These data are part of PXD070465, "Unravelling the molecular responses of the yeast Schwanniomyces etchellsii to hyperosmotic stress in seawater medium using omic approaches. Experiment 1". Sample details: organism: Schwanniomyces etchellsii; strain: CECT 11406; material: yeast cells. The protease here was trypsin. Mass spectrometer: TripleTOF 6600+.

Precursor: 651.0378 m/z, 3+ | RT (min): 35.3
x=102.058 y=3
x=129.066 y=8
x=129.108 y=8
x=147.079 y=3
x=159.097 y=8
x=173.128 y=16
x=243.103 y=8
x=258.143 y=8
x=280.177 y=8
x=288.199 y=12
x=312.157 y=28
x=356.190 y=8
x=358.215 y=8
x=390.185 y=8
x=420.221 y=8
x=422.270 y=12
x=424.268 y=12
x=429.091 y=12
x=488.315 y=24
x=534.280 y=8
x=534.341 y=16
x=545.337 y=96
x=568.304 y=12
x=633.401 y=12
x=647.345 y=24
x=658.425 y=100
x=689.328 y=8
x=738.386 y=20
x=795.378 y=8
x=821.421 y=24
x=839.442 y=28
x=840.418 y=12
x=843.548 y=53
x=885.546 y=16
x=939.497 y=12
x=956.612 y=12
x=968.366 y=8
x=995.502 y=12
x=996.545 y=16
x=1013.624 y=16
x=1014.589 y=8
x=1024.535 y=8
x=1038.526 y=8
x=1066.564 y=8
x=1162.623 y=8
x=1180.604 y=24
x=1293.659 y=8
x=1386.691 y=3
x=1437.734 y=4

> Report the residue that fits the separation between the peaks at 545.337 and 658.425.
It works out to 113.088, which fits leucine or isoleucine (L/I) (residue mass 113.084).

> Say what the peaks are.
288.199 [y2], 488.315 [y4], 545.337 [y5], 658.425 [y6], 885.546 [y8], 1013.624 [y10], 738.386 [b7], 839.442 [b8], 420.221 [b8++], 995.502 [b10], 1066.564 [b11], 1180.604 [b12], 1293.659 [b13], 647.345 [b13++], 821.421 [b8-H2O], 129.066 [int. GA], 258.143 [int. TVG]

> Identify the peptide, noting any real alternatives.
ASHLSEITVGANLIGSLIR, 99%

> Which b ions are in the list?
b7, b8, b10, b11, b12 and b13.

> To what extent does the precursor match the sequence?
We calculate m/z 651.0372, so the error is +0.9 ppm.